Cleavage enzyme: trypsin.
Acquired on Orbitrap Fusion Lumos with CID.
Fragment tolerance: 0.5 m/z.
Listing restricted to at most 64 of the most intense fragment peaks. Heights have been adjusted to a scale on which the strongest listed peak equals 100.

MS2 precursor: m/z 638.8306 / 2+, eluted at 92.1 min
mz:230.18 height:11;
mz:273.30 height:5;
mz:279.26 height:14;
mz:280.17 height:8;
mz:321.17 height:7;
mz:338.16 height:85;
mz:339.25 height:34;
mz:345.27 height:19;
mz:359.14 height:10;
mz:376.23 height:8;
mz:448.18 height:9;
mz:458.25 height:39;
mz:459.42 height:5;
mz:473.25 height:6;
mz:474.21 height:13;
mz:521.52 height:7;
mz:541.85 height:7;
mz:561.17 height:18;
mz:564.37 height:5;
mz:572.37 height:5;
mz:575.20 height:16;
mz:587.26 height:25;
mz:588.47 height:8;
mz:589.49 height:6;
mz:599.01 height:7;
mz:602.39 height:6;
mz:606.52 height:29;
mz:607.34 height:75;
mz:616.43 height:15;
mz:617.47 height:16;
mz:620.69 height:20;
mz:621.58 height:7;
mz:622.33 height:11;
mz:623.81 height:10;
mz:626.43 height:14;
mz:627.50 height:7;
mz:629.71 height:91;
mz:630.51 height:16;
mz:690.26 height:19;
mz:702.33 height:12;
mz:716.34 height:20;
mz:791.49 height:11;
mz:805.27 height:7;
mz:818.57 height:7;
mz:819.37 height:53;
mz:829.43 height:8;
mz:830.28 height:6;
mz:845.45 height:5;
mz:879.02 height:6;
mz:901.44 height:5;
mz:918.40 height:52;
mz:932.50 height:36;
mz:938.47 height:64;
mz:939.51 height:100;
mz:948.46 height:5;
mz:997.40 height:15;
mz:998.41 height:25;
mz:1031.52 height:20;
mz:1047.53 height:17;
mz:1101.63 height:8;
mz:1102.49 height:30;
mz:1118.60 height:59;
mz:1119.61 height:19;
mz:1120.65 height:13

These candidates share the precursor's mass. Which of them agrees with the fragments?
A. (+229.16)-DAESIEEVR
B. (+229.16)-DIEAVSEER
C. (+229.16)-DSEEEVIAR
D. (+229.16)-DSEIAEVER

C, sequence (+229.16)-DSEEEVIAR. Ion types: b and y; matched: 3 for A, 7 for B, 13 for C and 7 for D.

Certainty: 99%
Fragment annotation:
629.71  prec-H2O(2+)
819.37  b5
918.40  b6
458.25  y4
932.50  y8
1102.49  b8
587.26  y5
716.34  y6
1031.52  b7
345.27  b1
690.26  b4
561.17  b3
359.14  y3
459.42  y4 isotope
845.45  y7